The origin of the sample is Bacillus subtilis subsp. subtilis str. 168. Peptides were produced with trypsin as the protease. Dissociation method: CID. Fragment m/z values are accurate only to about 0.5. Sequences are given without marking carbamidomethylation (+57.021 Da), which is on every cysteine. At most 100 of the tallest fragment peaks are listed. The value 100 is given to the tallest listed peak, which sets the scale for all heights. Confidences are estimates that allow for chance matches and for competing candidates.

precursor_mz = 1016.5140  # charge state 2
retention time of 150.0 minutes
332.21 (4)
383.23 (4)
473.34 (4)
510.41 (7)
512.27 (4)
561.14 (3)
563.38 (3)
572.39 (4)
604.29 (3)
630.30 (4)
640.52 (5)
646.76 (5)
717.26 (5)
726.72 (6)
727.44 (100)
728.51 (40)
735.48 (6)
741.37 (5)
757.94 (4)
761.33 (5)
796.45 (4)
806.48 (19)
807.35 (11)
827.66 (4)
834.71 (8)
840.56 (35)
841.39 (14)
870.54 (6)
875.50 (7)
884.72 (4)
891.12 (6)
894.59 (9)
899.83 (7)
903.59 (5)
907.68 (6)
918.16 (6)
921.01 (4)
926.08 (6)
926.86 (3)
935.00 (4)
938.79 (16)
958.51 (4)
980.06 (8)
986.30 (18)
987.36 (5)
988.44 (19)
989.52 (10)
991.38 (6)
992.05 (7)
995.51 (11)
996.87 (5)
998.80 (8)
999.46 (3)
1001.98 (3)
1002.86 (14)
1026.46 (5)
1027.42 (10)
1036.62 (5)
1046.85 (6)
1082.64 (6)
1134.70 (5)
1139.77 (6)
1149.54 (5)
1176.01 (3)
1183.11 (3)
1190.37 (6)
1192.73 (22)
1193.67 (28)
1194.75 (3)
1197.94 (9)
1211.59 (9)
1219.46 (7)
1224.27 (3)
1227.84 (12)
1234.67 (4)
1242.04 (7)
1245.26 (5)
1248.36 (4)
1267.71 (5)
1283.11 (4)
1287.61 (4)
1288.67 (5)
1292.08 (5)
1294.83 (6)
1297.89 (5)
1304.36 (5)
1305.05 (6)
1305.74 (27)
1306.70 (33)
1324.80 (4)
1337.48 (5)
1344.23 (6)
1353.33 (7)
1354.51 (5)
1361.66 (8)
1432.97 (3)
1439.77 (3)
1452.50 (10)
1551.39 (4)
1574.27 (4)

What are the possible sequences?
(carb)-ISSADSMASLWIPQLGGQK (confidence 90%)

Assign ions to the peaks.
  332.21 y3
  604.29 b6
  727.44 y7
  728.51 y7 13C
  735.48 b7
  806.48 b8
  807.35 b8 13C
  840.56 y8
  841.39 y8 13C
  875.50 b9-H2O
  938.79 y18++
  988.44 b10-H2O
  989.52 b10-H2O 13C
  1139.77 y10
  1192.73 b11
  1287.61 b12-H2O
  1297.89 y12
  1305.74 b12